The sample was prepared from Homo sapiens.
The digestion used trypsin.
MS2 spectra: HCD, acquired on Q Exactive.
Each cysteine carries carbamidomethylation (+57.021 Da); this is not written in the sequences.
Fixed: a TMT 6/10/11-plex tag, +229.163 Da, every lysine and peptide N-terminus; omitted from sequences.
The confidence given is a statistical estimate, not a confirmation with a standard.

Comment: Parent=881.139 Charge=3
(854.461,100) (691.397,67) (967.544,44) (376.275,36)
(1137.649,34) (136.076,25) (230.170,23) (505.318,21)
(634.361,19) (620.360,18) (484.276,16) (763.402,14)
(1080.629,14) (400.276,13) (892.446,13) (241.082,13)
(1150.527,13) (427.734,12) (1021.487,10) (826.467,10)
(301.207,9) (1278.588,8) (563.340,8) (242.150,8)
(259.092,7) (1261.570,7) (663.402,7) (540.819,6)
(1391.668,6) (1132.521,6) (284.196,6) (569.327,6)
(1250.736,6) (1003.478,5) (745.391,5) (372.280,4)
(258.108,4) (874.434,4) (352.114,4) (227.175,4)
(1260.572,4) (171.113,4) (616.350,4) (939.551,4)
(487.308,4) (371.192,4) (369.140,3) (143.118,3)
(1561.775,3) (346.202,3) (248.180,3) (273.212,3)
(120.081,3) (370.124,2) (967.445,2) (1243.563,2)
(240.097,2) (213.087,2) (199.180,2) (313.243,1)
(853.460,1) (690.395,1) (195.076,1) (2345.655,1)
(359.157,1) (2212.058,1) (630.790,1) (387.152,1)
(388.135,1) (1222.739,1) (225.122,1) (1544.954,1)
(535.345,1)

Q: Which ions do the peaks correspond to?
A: 136.076 Imm-Y, 143.118 int LG-CO, 171.113 int LG, 199.180 int IL-CO, 227.175 int IL, 230.170 intact tag, 240.097 int QE-H2O, 241.082 int EE-H2O, 242.150 int LQ, 258.108 int QE, 259.092 int EE, 273.212 a(1), 284.196 int ILG, 301.207 b(1), 369.140 int QEE-H2O, 370.124 int EEE-H2O, 371.192 int LQE, 372.280 a(2), 376.275 y(1), 387.152 int QEE, 388.135 int EEE, 400.276 b(2), 484.276 int ILQE, 487.308 y(2)-H2O, 505.318 y(2), 535.345 a(3), 563.340 b(3), 616.350 y(3)-H2O, 620.360 b(4), 630.790 y(8)-H2O++, 634.361 y(3), 663.402 a(5), 691.397 b(5), 745.391 y(4)-H2O, 763.402 y(4), 826.467 a(6), 854.461 b(6), 874.434 y(5)-H2O, 892.446 y(5), 939.551 a(7), 967.544 b(7), 1003.478 y(6)-H2O, 1021.487 y(6), 1080.629 b(8), 1132.521 y(7)-H2O, 1137.649 b(9), 1150.527 y(7), 1222.739 a(10), 1250.736 b(10), 1260.572 y(8)-H2O, 1261.570 y(8)-NH3, 1278.588 y(8), 1391.668 y(9), 1561.775 y(11)

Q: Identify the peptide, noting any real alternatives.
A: AVYGAYILGILQEEEEEEK (confidence 0.99)

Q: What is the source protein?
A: Coiled-coil domain-containing protein 43 (CCDC43, Q96MW1), residues 38 to 56.

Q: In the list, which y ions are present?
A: y1, y2, y3, y4, y5, y6, y7, y8, y9 and y11.